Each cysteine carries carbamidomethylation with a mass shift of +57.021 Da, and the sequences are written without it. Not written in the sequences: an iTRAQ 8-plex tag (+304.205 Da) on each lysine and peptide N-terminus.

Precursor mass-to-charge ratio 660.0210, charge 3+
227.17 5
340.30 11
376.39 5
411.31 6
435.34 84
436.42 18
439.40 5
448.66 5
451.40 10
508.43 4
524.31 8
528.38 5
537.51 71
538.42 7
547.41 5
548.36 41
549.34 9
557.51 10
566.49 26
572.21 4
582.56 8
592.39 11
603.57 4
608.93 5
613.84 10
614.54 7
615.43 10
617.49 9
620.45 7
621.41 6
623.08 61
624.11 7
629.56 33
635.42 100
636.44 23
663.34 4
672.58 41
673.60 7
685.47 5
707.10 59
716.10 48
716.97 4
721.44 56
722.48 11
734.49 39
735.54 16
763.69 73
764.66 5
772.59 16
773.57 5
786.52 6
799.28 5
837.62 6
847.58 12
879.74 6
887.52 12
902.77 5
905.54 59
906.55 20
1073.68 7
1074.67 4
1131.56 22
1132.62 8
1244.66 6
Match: ASEEPSPELVSLPYR
Confidence in the match: 99%
Modifications: only the fixed ones
Chemical formula: C81[13C]7H140N21[15N]O29
Calculated mass: 1977.0362 Da
Share of listed intensity explained: 86%
Protein: Chromatin assembly factor 1 subunit B (Chaf1b, F7F971)
Protein positions: 309-323
Precursor neutral mass: 1977.041 Da
Residues the ladder does not order: S2-E3, P5-S6, P7-E8, P13-Y14
Fragment annotation:
227.17 5 ?
340.30 11 ?
376.39 5 b1
411.31 6 ?
435.34 84 y3
436.42 18 y3 iso1
439.40 5 ?
448.66 5 ?
451.40 10 ?
508.43 4 ?
524.31 8 ?
528.38 5 y9-H2O++
537.51 71 y9++
538.42 7 ?
547.41 5 ?
548.36 41 y4
549.34 9 y4 iso1
557.51 10 b8-H2O++
566.49 26 b8++
572.21 4 ?
582.56 8 ?
592.39 11 b3
603.57 4 ?
608.93 5 ?
613.84 10 b9-H2O++
614.54 7 ?
615.43 10 ?
617.49 9 y5-H2O
620.45 7 y11-H2O++
621.41 6 ?
623.08 61 b9++
624.11 7 ?
629.56 33 y11++
635.42 100 y5
636.44 23 y5 iso1
663.34 4 ?
672.58 41 b10++
673.60 7 ?
685.47 5 ?
707.10 59 b11-H2O++
716.10 48 b11++
716.97 4 ?
721.44 56 b4
722.48 11 b4 iso1
734.49 39 y6
735.54 16 y6 iso1
763.69 73 b12-H2O++
764.66 5 ?
772.59 16 b12++
773.57 5 ?
786.52 6 ?
799.28 5 ?
837.62 6 ?
847.58 12 y7
879.74 6 ?
887.52 12 b6-H2O
902.77 5 b14++
905.54 59 b6
906.55 20 b6 iso1
1073.68 7 y9
1074.67 4 y9 iso1
1131.56 22 b8
1132.62 8 b8 iso1
1244.66 6 b9

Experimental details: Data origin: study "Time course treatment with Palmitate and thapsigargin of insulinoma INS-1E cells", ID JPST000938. In terms of species, the sample is from Rattus rattus. Conditions of this sample: material: INS-1E insulinoma cells; strain: INS-1E. The protease here was trypsin. These are CID spectra acquired on LTQ Orbitrap Velos. Fragment masses are of low resolution, good to about 0.5 m/z.